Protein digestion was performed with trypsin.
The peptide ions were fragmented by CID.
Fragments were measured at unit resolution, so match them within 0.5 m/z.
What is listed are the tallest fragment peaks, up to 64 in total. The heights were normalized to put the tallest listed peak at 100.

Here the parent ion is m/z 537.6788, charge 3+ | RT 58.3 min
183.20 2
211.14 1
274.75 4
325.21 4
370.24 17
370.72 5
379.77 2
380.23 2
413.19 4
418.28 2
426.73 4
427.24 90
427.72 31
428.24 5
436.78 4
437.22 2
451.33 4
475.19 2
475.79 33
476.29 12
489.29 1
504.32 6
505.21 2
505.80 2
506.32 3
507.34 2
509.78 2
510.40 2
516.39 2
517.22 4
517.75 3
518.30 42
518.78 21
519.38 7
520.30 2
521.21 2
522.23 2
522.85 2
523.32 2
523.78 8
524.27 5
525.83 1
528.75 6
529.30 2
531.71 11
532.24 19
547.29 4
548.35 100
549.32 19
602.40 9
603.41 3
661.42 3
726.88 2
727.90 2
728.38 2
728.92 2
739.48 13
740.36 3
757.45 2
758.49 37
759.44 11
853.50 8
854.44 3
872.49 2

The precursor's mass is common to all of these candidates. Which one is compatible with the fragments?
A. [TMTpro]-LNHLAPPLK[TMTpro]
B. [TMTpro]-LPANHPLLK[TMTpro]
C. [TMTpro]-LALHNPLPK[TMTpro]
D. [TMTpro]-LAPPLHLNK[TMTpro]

C, which is [TMTpro]-LALHNPLPK[TMTpro]. Matched b and y ions: 10 for A, 4 for B, 18 for C and 4 for D.

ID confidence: 99%
Peak identities:
- 274.75: y2²⁺
- 370.24: b4²⁺
- 379.77: y4²⁺
- 418.28: b1
- 427.24: b5²⁺
- 436.78: y5²⁺
- 451.33: y1
- 475.79: b6²⁺
- 531.71: p-H2O³⁺
- 532.24: b7²⁺
- 548.35: y2
- 549.32: y2 iso1
- 602.40: b3
- 603.41: b3 iso1
- 661.42: y3
- 739.48: b4
- 740.36: b4 iso1
- 758.49: y4
- 759.44: y4 iso1
- 853.50: b5
- 854.44: b5 iso1
- 872.49: y5